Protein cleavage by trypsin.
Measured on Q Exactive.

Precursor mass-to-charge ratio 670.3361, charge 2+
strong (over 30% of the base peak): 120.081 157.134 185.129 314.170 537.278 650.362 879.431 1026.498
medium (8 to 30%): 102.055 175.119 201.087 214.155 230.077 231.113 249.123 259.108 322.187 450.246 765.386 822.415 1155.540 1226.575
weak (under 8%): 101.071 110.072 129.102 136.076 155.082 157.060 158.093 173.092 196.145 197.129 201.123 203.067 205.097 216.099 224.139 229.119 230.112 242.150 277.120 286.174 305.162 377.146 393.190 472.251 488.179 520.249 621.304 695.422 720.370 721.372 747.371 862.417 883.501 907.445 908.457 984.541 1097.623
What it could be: {"LAEFGGDISQFR": "very strong, 99%"}
PTMs: none
Calculated monoisotopic mass: 1338.6568 Da
Cleavages seen: 11 of 11
Interpreted peaks: 185.129 [b2+], 879.431 [y8+], 157.134 [a2+], 1026.498 [y9+], 650.362 [y5+], 537.278 [y4+], 120.081 [imm. F], 314.170 [b3+], 822.415 [y7+], 1155.540 [y10+], 175.119 [y1+], 249.123 [int. EF-CO], 102.055 [imm. E], 201.087 [int. AE], 450.246 [y3+], 765.386 [y6+], 322.187 [y2+], 259.108 [int. EF-H2O], 230.077 [int. GGD], 1226.575 [y11+], 173.092 [int. AE-CO], 377.146 [int. FGGD], 205.097 [int. FG], 747.371 [y6-H2O+], 277.120 [int. EF], 201.123 [int. IS], 216.099 [int. SQ], 520.249 [y4-NH3+], 305.162 [y2-NH3+], 101.071 [imm. Q], 286.174 [a3+], 229.119 [int. DI], 158.093 [y1-NH3+]